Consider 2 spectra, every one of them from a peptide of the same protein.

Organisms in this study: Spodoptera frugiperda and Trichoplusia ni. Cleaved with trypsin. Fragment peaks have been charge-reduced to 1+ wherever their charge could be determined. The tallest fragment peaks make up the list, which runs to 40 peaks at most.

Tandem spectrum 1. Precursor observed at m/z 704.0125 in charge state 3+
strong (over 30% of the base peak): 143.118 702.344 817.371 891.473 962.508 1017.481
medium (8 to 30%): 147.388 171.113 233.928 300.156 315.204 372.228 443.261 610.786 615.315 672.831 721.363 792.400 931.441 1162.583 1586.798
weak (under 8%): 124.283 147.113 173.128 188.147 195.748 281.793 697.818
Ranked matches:
* AVEVQHGVAAMSLDSGDAGPAK, very high
What each peak is: a2 (143.118) | y1 (147.113) | b2 (171.113) | b3 (300.156) | y3 (315.204) | y4 (372.228) | y5 (443.261) | y7 (615.315) | y8 (702.344) | b7 (721.363) | y9 (817.371) | b9 (891.473) | b10 (962.508) | y11 (1017.481) | b12-18 (1162.583)

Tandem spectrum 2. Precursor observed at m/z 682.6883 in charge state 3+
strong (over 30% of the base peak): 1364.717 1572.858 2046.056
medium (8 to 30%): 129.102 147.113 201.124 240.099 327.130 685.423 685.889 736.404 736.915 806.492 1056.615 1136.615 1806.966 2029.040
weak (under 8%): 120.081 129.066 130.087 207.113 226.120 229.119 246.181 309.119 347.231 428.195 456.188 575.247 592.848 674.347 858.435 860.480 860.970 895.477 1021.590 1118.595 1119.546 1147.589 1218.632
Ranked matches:
* [Gln->pyro-Glu]-QQSFTTADKNEKPQITVK, very high
What each peak is: imm. F (120.081) | y1-18 (129.102) | y1-17 (130.087) | y1 (147.113) | internal TV (201.124) | internal PQ (226.120) | b2 (240.099) | y2 (246.181) | b3-18 (309.119) | b3 (327.130) | y3 (347.231) | b4-18 (456.188) | b5 (575.247) | y10(2+) (592.848) | y6 (685.423) | y12(2+) (685.889) | y13(2+) (736.404) | y15(2+) (860.480) | y16-17(2+) (895.477) | y9 (1056.615) | y14 (1572.858) | y16 (1806.966) | precursor (2046.056)

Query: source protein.
Constitutive coactivator of PPAR-gamma-like protein 1 isoform X1 (LOC113502610, A0A7E5WH63, Trichoplusia ni).

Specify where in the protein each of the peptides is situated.
AVEVQHGVAAMSLDSGDAGPAK (377-398), QQSFTTADKNEKPQITVK (399-416).

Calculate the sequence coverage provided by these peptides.
40 of 962 residues covered (4%).